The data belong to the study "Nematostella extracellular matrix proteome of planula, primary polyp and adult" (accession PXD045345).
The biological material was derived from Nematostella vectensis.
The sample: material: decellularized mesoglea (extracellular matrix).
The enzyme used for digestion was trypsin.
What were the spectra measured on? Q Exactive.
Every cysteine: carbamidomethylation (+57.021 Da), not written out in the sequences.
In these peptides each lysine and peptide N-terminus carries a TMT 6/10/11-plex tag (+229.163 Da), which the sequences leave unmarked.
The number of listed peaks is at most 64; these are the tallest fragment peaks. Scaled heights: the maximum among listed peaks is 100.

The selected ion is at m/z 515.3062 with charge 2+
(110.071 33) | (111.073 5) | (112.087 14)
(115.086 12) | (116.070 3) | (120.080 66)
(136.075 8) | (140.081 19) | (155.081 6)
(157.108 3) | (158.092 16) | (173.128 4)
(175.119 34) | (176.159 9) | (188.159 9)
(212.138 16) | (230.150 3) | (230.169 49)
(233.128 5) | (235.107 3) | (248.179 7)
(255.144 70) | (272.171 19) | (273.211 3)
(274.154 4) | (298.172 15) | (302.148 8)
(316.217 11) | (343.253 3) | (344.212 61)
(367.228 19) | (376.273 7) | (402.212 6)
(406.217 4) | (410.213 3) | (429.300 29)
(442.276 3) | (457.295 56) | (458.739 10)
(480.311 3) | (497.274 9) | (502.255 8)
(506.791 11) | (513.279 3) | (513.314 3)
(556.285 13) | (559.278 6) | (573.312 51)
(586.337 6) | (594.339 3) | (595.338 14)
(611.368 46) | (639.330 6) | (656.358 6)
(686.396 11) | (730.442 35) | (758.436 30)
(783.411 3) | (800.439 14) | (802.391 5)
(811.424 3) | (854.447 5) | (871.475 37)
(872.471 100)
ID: NIPGFPR
Certainty: 98%
Modified residues: only the fixed ones
Protein match: DDHD domain-containing protein (NEMVEDRAFT_v1g166662, A7S5H0)
Order not fixed by the main ion series: P3-G4
Annotation:
(110.071 33) "unknown" | (111.073 5) "unknown" | (112.087 14) "imm(R-NH3)"
(115.086 12) "unknown" | (116.070 3) "unknown" | (120.080 66) "imm(F)"
(136.075 8) "unknown" | (140.081 19) "unknown" | (155.081 6) "internal PG"
(157.108 3) "y1-H2O" | (158.092 16) "y1-NH3" | (173.128 4) "unknown"
(175.119 34) "y1" | (176.159 9) "unknown" | (188.159 9) "unknown"
(212.138 16) "unknown" | (230.150 3) "unknown" | (230.169 49) "whole tag"
(233.128 5) "unknown" | (235.107 3) "unknown" | (248.179 7) "unknown"
(255.144 70) "y2-NH3" | (272.171 19) "y2" | (273.211 3) "unknown"
(274.154 4) "unknown" | (298.172 15) "unknown" | (302.148 8) "internal PGF"
(316.217 11) "a1" | (343.253 3) "unknown" | (344.212 61) "b1"
(367.228 19) "unknown" | (376.273 7) "unknown" | (402.212 6) "y3-NH3"
(406.217 4) "unknown" | (410.213 3) "unknown" | (429.300 29) "a2"
(442.276 3) "unknown" | (457.295 56) "b2" | (458.739 10) "unknown"
(480.311 3) "unknown" | (497.274 9) "unknown" | (502.255 8) "unknown"
(506.791 11) "p-NH3++" | (513.279 3) "unknown" | (513.314 3) "unknown"
(556.285 13) "y5-NH3" | (559.278 6) "unknown" | (573.312 51) "y5"
(586.337 6) "unknown" | (594.339 3) "b4-NH3" | (595.338 14) "unknown"
(611.368 46) "b4" | (639.330 6) "unknown" | (656.358 6) "unknown"
(686.396 11) "y6" | (730.442 35) "a5" | (758.436 30) "b5"
(783.411 3) "unknown" | (800.439 14) "unknown" | (802.391 5) "unknown"
(811.424 3) "unknown" | (854.447 5) "unknown" | (871.475 37) "unknown"
(872.471 100) "unknown"